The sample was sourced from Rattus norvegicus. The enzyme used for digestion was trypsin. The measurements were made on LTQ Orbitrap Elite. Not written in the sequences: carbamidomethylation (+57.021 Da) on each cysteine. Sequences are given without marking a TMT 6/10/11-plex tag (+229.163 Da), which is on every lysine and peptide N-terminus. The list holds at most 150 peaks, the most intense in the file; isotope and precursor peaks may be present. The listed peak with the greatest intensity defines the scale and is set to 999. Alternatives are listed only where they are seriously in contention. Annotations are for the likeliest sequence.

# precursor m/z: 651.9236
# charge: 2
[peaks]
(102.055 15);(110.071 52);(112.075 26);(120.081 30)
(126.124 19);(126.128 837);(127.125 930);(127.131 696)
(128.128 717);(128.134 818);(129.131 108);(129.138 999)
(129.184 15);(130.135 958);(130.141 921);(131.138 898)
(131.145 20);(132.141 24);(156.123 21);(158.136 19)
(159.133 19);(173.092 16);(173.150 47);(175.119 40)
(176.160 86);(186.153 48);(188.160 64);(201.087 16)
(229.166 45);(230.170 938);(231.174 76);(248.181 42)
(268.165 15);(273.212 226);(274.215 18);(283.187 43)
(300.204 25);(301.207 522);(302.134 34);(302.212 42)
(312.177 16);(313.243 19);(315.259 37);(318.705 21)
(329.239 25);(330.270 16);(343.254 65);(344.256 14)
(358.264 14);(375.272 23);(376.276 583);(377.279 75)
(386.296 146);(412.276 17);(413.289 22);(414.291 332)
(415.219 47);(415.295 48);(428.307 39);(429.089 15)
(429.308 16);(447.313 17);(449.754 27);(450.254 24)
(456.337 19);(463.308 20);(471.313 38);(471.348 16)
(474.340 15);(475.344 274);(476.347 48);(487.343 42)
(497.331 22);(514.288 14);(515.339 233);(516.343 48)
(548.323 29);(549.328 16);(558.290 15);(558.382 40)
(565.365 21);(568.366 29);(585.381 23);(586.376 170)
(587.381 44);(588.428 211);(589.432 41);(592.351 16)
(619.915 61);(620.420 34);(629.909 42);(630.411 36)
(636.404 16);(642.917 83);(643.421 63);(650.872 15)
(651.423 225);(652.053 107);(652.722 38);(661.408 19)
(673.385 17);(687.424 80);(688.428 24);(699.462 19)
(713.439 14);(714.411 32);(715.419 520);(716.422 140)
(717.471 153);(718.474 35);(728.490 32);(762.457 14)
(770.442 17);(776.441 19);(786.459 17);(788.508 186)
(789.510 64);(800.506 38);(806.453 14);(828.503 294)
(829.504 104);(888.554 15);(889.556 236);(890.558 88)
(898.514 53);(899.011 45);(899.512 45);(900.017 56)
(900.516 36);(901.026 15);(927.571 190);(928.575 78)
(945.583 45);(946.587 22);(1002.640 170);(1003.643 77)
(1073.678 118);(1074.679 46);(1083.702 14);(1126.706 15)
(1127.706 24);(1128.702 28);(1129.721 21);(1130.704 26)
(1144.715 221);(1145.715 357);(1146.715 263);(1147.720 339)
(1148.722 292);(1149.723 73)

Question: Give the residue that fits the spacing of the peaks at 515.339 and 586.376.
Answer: The distance between the peaks is 71.037, which fits the residue mass of alanine (A), 71.037.

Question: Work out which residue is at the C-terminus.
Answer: That is lysine (K).

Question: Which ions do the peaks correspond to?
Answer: 376.276: y1+, 475.344: y2+, 588.428: y3+, 717.471: y4+, 788.508: y5+, 889.556: y6+, 1002.640: y7+, 301.207: b1+, 414.291: b2+, 515.339: b3+, 586.376: b4+, 715.419: b5+, 828.503: b6+, 927.571: b7+, 358.264: y1-H2O+, 699.462: y4-H2O+, 497.331: b3-H2O+, 568.366: b4-H2O+, 273.212: a1+, 386.296: a2+, 487.343: a3+, 558.382: a4+, 687.424: a5+, 800.506: a6+, 642.917: precursor-H2O++, 173.092: TA internal, 201.087: AE internal, 302.134: TAE internal, 415.219: LTAE internal, 102.055: immonium E, 230.170: intact tag, 126.124: tag reporter, 126.128: tag reporter, 127.125: tag reporter, 127.131: tag reporter, 128.128: tag reporter, 128.134: tag reporter, 129.131: tag reporter, 129.138: tag reporter, 130.135: tag reporter, 130.141: tag reporter, 131.138: tag reporter, 131.145: tag reporter, 132.141: tag reporter M+1, 231.174: intact tag M+1, 274.215: a1+ M+1, 302.212: b1+ M+1, 377.279: y1+ M+1, 415.295: b2+ M+1, 476.347: y2+ M+1, 516.343: b3+ M+1, 587.381: b4+ M+1, 589.432: y3+ M+1, 643.421: precursor-H2O++ M+1, 688.428: a5+ M+1, 716.422: b5+ M+1, 718.474: y4+ M+1, 789.510: y5+ M+1, 829.504: b6+ M+1, 890.558: y6+ M+1, 928.575: b7+ M+1, 1003.643: y7+ M+1

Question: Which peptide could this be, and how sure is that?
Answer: {"ALTAEIVK": 0.99}

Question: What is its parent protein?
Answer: Lon protease homolog, mitochondrial (Lonp1, Q924S5), residues 281 to 288.

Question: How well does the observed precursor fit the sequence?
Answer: By calculation the m/z is 651.9235, which means an error of +0.2 ppm.

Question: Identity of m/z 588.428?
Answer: The peak at m/z 588.428 comes from y3+, that is, the last 3 residues (IVK), charge 1+.